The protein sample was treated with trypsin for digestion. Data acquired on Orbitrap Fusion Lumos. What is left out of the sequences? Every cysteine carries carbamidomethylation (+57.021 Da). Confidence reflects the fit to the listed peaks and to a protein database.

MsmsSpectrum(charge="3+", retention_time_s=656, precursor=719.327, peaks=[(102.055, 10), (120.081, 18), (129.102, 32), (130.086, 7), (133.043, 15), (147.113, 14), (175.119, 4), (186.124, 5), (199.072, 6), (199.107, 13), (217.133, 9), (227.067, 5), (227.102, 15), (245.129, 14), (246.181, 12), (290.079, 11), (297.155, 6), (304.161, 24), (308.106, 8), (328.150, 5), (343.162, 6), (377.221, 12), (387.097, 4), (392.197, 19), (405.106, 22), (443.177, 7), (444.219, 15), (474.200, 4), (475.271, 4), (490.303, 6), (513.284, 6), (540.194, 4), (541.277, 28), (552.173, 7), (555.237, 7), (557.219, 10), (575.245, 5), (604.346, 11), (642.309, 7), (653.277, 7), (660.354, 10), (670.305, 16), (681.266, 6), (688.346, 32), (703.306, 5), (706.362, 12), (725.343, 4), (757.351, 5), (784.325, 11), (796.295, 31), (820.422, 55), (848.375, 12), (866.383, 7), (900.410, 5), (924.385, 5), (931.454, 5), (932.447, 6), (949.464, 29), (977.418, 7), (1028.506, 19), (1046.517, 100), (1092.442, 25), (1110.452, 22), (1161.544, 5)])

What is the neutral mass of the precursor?
2154.959 Da = 3 × (m/z − 1.00728).

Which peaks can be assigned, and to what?
y9 1046.517; y7 820.422; y1-H2O 129.102; b6-H2O 688.346; int PFFCED 796.295; y8 949.464; b5-H2O 541.277; b9-H2O 1092.442; b9 1110.452; int CED 405.106; y9-H2O 1028.506; int PFF 392.197; imm. F 120.081; int PETDNL 670.305; int PE 227.102; imm. C(cam) 133.043; int PF 245.129; y1 147.113; int PE-CO 199.107; y3 377.221; y2 246.181; b7-H2O 848.375; y5 604.346; int CE 290.079; int PETDN 557.219; a1 102.055; int PF-CO 217.133; int FC 308.106; int FCED 552.173; int DPET 443.177; b7 866.383; b8-H2O 977.418; y1-NH3 130.086; int PFFCE 681.266; b3-H2O 297.155; int DNL 343.162; y4 490.303; y8-H2O 931.454; y10 1161.544; int PET 328.150; int GK 186.124; int CED-H2O 387.097; int DNLM 474.200

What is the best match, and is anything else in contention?
EGKPFFCEDPETDNLMVK
ID confidence: 0.99

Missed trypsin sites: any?
No, none.

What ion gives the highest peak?
The annotation at m/z 1046.517 is y9, which stands for the last 9 residues (PETDNLMVK), charge 1+.

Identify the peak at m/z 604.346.
The peak at m/z 604.346 belongs to y5, i.e. the last 5 residues (NLMVK), charge 1+.

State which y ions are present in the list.
y1, y2, y3, y4, y5, y7, y8, y9 and y10.